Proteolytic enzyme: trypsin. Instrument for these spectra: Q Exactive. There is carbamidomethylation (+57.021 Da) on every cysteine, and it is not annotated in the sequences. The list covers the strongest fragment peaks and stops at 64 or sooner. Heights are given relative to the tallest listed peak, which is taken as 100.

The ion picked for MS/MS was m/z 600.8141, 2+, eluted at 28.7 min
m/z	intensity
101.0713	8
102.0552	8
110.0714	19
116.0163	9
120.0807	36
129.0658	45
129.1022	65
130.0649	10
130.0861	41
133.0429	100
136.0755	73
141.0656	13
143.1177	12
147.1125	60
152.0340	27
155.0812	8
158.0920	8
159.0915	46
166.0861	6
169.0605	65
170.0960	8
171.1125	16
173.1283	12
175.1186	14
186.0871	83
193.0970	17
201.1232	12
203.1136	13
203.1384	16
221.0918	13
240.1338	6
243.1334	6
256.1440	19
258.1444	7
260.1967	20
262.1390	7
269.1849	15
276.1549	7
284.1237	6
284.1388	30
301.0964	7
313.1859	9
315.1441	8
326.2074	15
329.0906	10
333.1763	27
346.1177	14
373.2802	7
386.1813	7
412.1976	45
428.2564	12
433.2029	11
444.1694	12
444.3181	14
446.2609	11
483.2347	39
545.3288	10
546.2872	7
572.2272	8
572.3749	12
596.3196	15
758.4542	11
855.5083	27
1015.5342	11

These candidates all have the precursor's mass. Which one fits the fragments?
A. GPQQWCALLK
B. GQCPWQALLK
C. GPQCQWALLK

GQCPWQALLK, choice B. Ion matches (b and y): 5 for A, 11 for B and 6 for C.

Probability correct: 99%
Fragment annotation:
- 147.1125: y1
- 260.1967: y2
- 373.2802: y3
- 444.3181: y4
- 572.3749: y5
- 758.4542: y6
- 855.5083: y7
- 428.2564: y7^2
- 1015.5342: y8
- 186.0871: b2
- 346.1177: b3
- 129.1022: y1-H2O
- 130.0861: y1-NH3
- 169.0605: b2-NH3
- 329.0906: b3-NH3
- 158.0920: a2
- 313.1859: int QAL
- 386.1813: int WQA
- 412.1976: int PWQ
- 444.1694: int CPW
- 483.2347: int PWQA
- 572.2272: int QCPW
- 596.3196: int PWQAL
- 101.0713: Q immonium
- 133.0429: C(cam) immonium
- 159.0915: W immonium